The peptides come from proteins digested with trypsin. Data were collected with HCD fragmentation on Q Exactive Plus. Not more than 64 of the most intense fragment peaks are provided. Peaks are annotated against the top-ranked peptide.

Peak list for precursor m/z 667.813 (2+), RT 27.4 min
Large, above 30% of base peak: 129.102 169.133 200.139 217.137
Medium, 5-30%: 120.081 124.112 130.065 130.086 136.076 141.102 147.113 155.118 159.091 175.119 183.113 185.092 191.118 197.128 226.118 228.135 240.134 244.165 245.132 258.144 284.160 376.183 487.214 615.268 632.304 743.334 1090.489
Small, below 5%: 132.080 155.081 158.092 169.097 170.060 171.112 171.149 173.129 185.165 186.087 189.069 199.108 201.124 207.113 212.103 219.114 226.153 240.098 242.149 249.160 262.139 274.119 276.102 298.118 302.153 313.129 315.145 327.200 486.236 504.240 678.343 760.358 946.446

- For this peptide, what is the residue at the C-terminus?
  Lysine [K].

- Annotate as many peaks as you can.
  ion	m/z
y_1-H2O	129.10
y_1-NH3	130.09
y_1	147.11
imm W	159.09
a_2	217.14
b_2	245.13
y_2	262.14
int. MGS	276.10
b_3	302.15
y_3	376.18
y_4-NH3	487.21
y_4	504.24
y_5-NH3	615.27
y_5	632.30
y_6-NH3	743.33
y_6	760.36
y_9	1090.49

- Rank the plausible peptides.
    IMGSWQQQNDK (prob. 99%)

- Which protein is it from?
  Porin domain-containing protein (CRU78_08090, A0A6A7RSW2, Candidatus Accumulibacter), residues 98 to 108.

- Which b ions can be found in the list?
  b2 and b3.

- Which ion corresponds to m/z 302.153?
  m/z 302.153 is assigned as b_3, that is, the first 3 residues (IMG), charge 1+.